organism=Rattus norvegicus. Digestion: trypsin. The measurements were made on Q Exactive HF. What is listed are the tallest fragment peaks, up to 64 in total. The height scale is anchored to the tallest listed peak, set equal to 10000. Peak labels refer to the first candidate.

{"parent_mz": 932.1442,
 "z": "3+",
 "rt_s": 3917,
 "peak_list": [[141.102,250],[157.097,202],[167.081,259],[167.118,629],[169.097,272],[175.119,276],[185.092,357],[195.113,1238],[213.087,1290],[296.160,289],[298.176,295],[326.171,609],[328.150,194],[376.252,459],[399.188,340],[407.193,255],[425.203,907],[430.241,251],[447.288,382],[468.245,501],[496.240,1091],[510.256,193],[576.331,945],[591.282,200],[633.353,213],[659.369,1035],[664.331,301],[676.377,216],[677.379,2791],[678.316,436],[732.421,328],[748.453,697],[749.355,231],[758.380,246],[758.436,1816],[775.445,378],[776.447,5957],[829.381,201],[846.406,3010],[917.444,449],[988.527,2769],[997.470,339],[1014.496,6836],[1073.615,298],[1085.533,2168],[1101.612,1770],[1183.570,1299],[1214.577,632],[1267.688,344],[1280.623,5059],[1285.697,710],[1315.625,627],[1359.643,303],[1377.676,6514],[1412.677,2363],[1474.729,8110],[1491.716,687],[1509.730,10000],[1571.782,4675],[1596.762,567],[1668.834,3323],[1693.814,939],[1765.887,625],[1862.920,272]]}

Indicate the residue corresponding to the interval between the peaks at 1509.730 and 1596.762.
The gap is 87.032, which matches serine (S), residue mass 87.032.

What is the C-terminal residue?
R (arginine).

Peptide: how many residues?
Length: 25 residues.

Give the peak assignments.
- 175.119: y1
- 591.282: y5
- 678.316: y6
- 749.355: y7
- 846.406: y8
- 917.444: y9
- 1014.496: y10
- 1085.533: y11
- 1214.577: y12
- 1315.625: y13
- 1412.677: y14
- 1509.730: y15
- 1596.762: y16
- 1693.814: y17
- 376.252: b1
- 447.288: b2
- 576.331: b3
- 677.379: b4
- 776.447: b5
- 988.527: b7
- 1101.612: b8
- 1285.697: b10
- 829.381: y8-17
- 997.470: y10-17
- 1491.716: y15-18
- 659.369: b4-18
- 758.436: b5-18
- 1267.688: b10-18
- 748.453: a5
- 1073.615: a8
- 141.102: int(AP-28)
- 157.097: int(PS-28)
- 167.081: int(PS-18)
- 167.118: int(PP-28)
- 169.097: int(AP)
- 185.092: int(PS)
- 195.113: int(PP)
- 213.087: int(PD)
- 296.160: int(PPT)
- 298.176: int(TVP)
- 326.171: int(PDL)
- 328.150: int(PTE)
- 399.188: int(PTEA)
- 425.203: int(PPTE)
- 496.240: int(PPTEA)
- 510.256: int(PDLPS)

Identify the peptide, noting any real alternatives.
[TMTpro]-AAETVPDLPSPPTEAPAPASNTSNR, 99%

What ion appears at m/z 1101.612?
For m/z 1101.612, the assignment is b8: the first 8 residues (AAETVPDL), charge 1+.